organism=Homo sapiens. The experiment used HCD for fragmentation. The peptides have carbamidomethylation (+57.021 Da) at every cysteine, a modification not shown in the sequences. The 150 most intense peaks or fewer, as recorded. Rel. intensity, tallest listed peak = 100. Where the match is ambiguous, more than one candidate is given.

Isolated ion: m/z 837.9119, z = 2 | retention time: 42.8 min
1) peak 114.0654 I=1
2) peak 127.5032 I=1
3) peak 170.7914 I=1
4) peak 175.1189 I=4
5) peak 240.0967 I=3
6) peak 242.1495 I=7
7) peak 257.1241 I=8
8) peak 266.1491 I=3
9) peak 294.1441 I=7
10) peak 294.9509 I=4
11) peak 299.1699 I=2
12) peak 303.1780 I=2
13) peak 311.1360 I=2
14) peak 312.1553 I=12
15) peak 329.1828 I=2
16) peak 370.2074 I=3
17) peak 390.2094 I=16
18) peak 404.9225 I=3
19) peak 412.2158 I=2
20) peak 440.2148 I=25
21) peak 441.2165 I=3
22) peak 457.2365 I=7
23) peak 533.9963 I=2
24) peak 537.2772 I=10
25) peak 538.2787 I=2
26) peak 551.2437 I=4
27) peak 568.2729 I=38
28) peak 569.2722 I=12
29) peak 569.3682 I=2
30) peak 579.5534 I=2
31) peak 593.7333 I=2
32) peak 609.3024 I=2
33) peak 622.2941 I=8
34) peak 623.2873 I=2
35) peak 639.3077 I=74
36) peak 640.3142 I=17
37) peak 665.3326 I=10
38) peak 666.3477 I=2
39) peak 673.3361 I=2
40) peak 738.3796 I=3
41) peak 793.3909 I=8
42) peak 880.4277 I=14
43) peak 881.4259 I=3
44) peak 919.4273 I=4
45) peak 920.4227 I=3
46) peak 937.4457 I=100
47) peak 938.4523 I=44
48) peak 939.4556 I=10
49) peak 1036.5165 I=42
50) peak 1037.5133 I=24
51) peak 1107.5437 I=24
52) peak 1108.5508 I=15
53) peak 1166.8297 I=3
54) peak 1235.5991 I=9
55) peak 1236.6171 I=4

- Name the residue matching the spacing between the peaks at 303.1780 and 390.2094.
  It works out to 87.0314, which fits serine (S) (residue mass 87.0320).

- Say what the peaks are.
  y1 +R = 175.12, y2 +Q = 303.18, y3 +S = 390.21, y4 +F = 537.28, y5 +Q = 665.33, y6 +Q = 793.39, y7 +S = 880.43, y8 +G = 937.45, y9 +V = 1036.52, y10 +A = 1107.54, y11 +Q = 1235.60, b3 +(pyro)-QSL = 312.16, b4 +Q = 440.21, b5 +Q = 568.27, b6 +A = 639.31, b7 +V = 738.38, y8-H2O = 919.43, y11-H2O^2 = 609.30, y12-H2O^2 = 673.34, b3-H2O = 294.14, b5-NH3 = 551.24, a4 = 412.22, internal LQ = 242.15, internal QQ = 257.12, internal QAV = 299.17, internal SLQ = 329.18, internal LQQ = 370.21, b4 iso1 = 441.22, y4 iso1 = 538.28, b5 iso1 = 569.27, b6 iso1 = 640.31, y7 iso1 = 881.43, y8-H2O iso1 = 920.42, y8 iso1 = 938.45, y8 iso2 = 939.46, y9 iso1 = 1037.51, y10 iso1 = 1108.55

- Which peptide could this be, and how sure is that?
  (pyro)-QSLQQAVGSQQFSQR - near certain, 99%

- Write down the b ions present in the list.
  b3, b4, b5, b6 and b7.

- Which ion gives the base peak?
  Assignment for m/z 937.4457: y8, i.e. the last 8 residues (GSQQFSQR), charge 1+.

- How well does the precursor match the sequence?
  -1.7 ppm, based on a calculated m/z of 837.9133.